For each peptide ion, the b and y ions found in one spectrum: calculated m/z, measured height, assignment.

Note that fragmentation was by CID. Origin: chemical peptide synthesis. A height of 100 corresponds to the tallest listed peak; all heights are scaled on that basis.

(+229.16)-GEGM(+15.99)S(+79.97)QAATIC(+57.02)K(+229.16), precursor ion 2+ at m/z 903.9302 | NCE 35
1020.571 ... 100 y7
536.306 ... 95 y2
750.438 ... 86 y4
376.276 ... 85 y1
821.475 ... 72 y5
416.234 ... 48 b2
649.390 ... 43 y3
473.256 ... 42 b3
892.512 ... 35 y6
787.289 ... 34 b5
1431.585 ... 34 b11
986.385 ... 33 b7
1057.422 ... 30 b8
1187.569 ... 29 y8
620.291 ... 23 b4
1391.626 ... 20 y10
287.192 ... 14 b1
696.317 ... 14 y10^2
667.806 ... 13 y9^2
1334.605 ... 9 y9
446.760 ... 6 y6^2
760.838 ... 6 y11^2
1271.554 ... 6 b10
1158.470 ... 5 b9
915.348 ... 3 b6
1520.669 ... 3 y11
510.789 ... 1 y7^2
594.288 ... 1 y8^2

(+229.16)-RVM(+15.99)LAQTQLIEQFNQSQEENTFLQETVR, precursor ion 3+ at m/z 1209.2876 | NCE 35
1023.554 ... 100 b15^2
1580.755 ... 100 y13
1107.579 ... 81 y9
1260.142 ... 81 b19^2
745.420 ... 76 y6
1365.664 ... 76 y11
1497.744 ... 71 y25^2
1626.314 ... 71 b25^2
1399.829 ... 62 b10
1441.202 ... 62 y24^2
1131.099 ... 57 b17^2
1236.622 ... 57 y10
764.940 ... 52 b11^2
632.375 ... 48 b3
643.876 ... 48 b9^2
959.525 ... 48 b14^2
1317.163 ... 48 b20^2
1561.793 ... 48 b24^2
1822.857 ... 48 y15
892.489 ... 43 y7
993.536 ... 43 y8
1067.070 ... 43 b16^2
1708.814 ... 43 y14
902.503 ... 38 b13^2
1173.661 ... 38 b8
1493.723 ... 38 y12
1726.372 ... 38 b27^2
700.418 ... 33 b10^2
828.969 ... 33 b12^2
1195.620 ... 33 b18^2
504.278 ... 29 y4
587.334 ... 24 b8^2
1367.687 ... 24 b21^2
1528.872 ... 24 b11
1676.838 ... 24 b26^2
1803.999 ... 19 b13
1049.495 ... 14 y17^2
1170.559 ... 14 y19^2
1286.745 ... 14 b9
1656.930 ... 14 b12
816.496 ... 10 b5
944.555 ... 10 b6
985.466 ... 10 y16^2
1045.603 ... 10 b7
1969.925 ... 10 y16
375.235 ... 5 y3
911.932 ... 5 y15^2
1114.017 ... 5 y18^2
1918.042 ... 5 b14

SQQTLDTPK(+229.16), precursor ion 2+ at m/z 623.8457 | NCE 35
473.328 ... 100 y2
689.403 ... 67 y4
774.363 ... 39 b7
574.376 ... 35 y3
558.288 ... 26 b5
673.315 ... 17 b6
802.487 ... 14 y5
903.535 ... 14 y6
516.300 ... 13 y7^2
445.204 ... 8 b4
376.276 ... 6 y1
344.156 ... 5 b3
216.098 ... 3 b2
1031.593 ... 3 y7
580.330 ... 2 y8^2
345.205 ... 1 y4^2